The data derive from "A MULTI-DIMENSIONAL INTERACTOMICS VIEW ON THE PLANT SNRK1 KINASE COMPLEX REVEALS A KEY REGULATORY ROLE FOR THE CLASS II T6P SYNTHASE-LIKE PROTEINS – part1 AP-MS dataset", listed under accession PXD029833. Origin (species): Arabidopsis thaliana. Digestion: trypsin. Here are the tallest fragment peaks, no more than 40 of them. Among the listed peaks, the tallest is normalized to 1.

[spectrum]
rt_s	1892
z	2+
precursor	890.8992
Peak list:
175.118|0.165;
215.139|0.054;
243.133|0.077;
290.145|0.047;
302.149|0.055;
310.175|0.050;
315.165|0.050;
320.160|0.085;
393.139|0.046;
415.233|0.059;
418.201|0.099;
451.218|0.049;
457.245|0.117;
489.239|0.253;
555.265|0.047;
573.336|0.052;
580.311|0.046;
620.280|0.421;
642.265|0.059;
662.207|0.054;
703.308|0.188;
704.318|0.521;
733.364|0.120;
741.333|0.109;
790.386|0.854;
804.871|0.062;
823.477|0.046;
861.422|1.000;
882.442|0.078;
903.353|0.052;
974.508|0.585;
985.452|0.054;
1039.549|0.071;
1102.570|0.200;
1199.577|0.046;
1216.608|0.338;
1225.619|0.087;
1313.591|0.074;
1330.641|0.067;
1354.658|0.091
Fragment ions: 175.12 (y1), 290.15 (y2), 393.14 (internal YN(deam)N), 418.20 (y3), 489.24 (y4), 620.28 (y5), 662.21 (b6-NH3), 733.36 (y6), 790.39 (y7), 804.87 (y14++), 861.42 (y8), 903.35 (b8-NH3), 974.51 (y9), 1102.57 (y10), 1199.58 (y11-NH3), 1216.61 (y11), 1330.64 (y12)
Suggested sequence: GDYN(deam)NNQLAGLMAQDR (strong)
Chemical formula: C72H113N23O28S
Calculated monoisotopic mass: 1779.7846 Da
Intensity explained: 68%
Backbone bonds with an ion: 13 of 15
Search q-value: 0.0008